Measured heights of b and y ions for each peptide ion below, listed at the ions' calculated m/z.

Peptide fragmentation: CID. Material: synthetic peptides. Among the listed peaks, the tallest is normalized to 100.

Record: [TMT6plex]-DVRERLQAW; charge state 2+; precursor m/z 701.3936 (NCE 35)
276.134: 1% "y2"
345.197: 19% "b1"
401.714: 1% "y6 2+"
443.259: 4% "b5 2+"
444.266: 2% "b2"
479.764: 1% "y7 2+"
499.801: 2% "b6 2+"
517.277: 1% "y4"
529.299: 100% "y8 2+"
563.830: 7% "b7 2+"
599.349: 22% "b8 2+"
600.367: 16% "b3"
673.378: 16% "y5"
729.409: 5% "b4"
802.421: 4% "y6"
885.510: 2% "b5"
1057.590: 17% "y8"

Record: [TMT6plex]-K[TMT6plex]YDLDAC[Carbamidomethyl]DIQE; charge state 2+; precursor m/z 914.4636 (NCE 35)
547.318: 21% "b5 2+"
582.837: 3% "b6 2+"
587.428: 3% "b1"
662.852: 5% "b7 2+"
720.366: 100% "b8 2+"
735.298: 2% "y6"
750.491: 2% "b2"
776.908: 37% "b9 2+"
840.937: 52% "b10 2+"
850.325: 3% "y7"
865.518: 19% "b3"
963.409: 3% "y8"
978.602: 3% "b4"
1093.629: 17% "b5"
1164.667: 5% "b6"
1324.697: 2% "b7"
1439.724: 5% "b8"
1552.808: 8% "b9"

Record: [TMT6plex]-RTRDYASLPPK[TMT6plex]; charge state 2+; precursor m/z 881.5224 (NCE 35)
376.276: 45% "y1"
386.271: 6% "b1"
473.328: 13% "y2"
487.319: 2% "b2"
496.777: 1% "b6 2+"
570.381: 100% "y3"
596.835: 2% "b8 2+"
638.367: 2% "y9 2+"
643.420: 22% "b3"
645.362: 3% "b9 2+"
683.465: 13% "y4"
688.890: 3% "y10 2+"
693.888: 8% "b10 2+"
758.447: 44% "b4"
770.497: 10% "y5"
841.534: 11% "y6"
921.510: 3% "b5"
992.547: 3% "b6"
1004.598: 80% "y7"
1079.579: 2% "b7"
1119.625: 20% "y8"
1192.664: 48% "b8"
1275.726: 2% "y9"
1376.774: 4% "y10"
1386.769: 1% "b10"

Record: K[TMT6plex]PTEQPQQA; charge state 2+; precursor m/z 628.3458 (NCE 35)
218.114: 4% "y2"
346.172: 1% "y3"
407.237: 2% "b5 2+"
443.225: 52% "y4"
455.318: 15% "b2"
455.763: 6% "b6 2+"
519.793: 21% "b7 2+"
556.366: 5% "b3"
571.283: 9% "y5"
583.822: 100% "b8 2+"
685.408: 16% "b4"
801.374: 3% "y7"
813.467: 96% "b5"
898.427: 2% "y8"
910.520: 2% "b6"
1038.578: 14% "b7"

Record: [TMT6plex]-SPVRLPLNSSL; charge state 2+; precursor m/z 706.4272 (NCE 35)
219.134: 2% "y2"
306.166: 1% "y3"
317.202: 38% "b1"
391.758: 4% "b5 2+"
420.209: 2% "y4"
440.284: 3% "b6 2+"
496.826: 11% "b7 2+"
499.803: 1% "y9 2+"
513.323: 10% "b3"
553.848: 46% "b8 2+"
597.364: 30% "b9 2+"
630.346: 26% "y6"
640.880: 53% "b10 2+"
669.424: 23% "b4"
743.430: 11% "y7"
782.509: 17% "b5"
879.561: 1% "b6"
899.531: 7% "y8"
992.645: 13% "b7"
998.599: 2% "y9"
1095.652: 100% "y10"
1106.688: 12% "b8"
1193.720: 3% "b9"
1280.752: 1% "b10"

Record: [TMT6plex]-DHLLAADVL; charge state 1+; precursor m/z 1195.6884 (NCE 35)
345.197: 1% "b1"
482.256: 7% "b2"
595.340: 17% "b3"
708.424: 25% "b4"
779.461: 29% "b5"
850.498: 28% "b6"
851.499: 10% "y8"
965.525: 89% "b7"
1064.594: 100% "b8"

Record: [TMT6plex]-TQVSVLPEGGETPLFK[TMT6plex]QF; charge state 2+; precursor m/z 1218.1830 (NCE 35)
459.276: 12% "b2"
558.345: 23% "b3"
645.377: 37% "b4"
648.363: 3% "y9 2+"
651.403: 11% "y3"
676.874: 3% "y10 2+"
744.445: 56% "b5"
789.922: 1% "y12 2+"
798.471: 11% "y4"
846.464: 3% "y13 2+"
857.529: 100% "b6"
895.998: 3% "y14 2+"
911.555: 5% "y5"
939.514: 1% "y15 2+"
954.582: 5% "b7"
989.048: 3% "y16 2+"
1008.608: 37% "y6"
1053.078: 3% "y17 2+"
1071.614: 11% "b16 2+"
1083.625: 19% "b8"
1109.656: 18% "y7"
1140.646: 5% "b9"
1197.668: 27% "b10"
1238.698: 1% "y8"
1295.720: 3% "y9"
1326.710: 8% "b11"
1352.741: 14% "y10"
1427.758: 11% "b12"
1481.784: 4% "y11"
1578.837: 66% "y12"
1691.921: 12% "y13"
1784.963: 3% "b15"
1790.989: 4% "y14"
1878.021: 1% "y15"
1977.089: 1% "y16"

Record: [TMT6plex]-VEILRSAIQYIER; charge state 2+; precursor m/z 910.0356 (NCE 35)
329.239: 12% "b1"
417.246: 5% "y3"
446.748: 2% "y7 2+"
458.281: 32% "b2"
556.355: 2% "b8 2+"
571.365: 20% "b3"
580.309: 10% "y4"
620.385: 24% "b9 2+"
624.857: 2% "y10 2+"
681.399: 59% "y11 2+"
684.449: 17% "b4"
701.916: 54% "b10 2+"
708.367: 10% "y5"
745.920: 12% "y12 2+"
758.458: 49% "b11 2+"
821.452: 10% "y6"
822.980: 83% "b12 2+"
840.550: 22% "b5"
892.489: 46% "y7"
927.582: 7% "b6"
979.521: 39% "y8"
998.620: 7% "b7"
1111.704: 12% "b8"
1135.622: 5% "y9"
1239.762: 15% "b9"
1248.706: 2% "y10"
1361.790: 10% "y11"
1402.826: 12% "b10"
1490.833: 5% "y12"
1515.910: 12% "b11"
1644.952: 100% "b12"